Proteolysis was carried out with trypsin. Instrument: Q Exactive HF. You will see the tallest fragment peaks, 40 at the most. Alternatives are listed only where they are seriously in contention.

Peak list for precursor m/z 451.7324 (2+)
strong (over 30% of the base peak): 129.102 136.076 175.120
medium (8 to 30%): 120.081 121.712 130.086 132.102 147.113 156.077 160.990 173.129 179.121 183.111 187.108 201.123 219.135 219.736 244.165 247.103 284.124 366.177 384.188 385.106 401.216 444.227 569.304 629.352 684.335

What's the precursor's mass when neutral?
Mass (neutral) 901.450 Da, computed as (m/z − 1.00728) × 2.

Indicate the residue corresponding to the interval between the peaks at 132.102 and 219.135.
Gap: 87.033 | Match: serine (S) | Residue mass: 87.032

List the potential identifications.
1. KASNPADSL, 0.99

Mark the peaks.
401.216 -> b4, 132.102 -> y1, 384.188 -> b4-NH3, 219.135 -> y2, 284.124 -> internal PAD, 201.123 -> y2-H2O, 684.335 -> b7, 569.304 -> b6, 183.111 -> b2-NH3

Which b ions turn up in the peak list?
b4, b6 and b7.

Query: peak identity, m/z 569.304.
What appears at m/z 569.304 is b6, namely the first 6 residues (KASNPA), charge 1+.

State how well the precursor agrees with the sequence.
The theoretical value, m/z 451.7325, yields a relative error of -0.3 ppm.

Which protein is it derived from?
Uncharacterized protein (AFUA_1G13670, E9R0F1, Aspergillus fumigatus), residues 240 to 248; it is shared, with other genes numbering 1.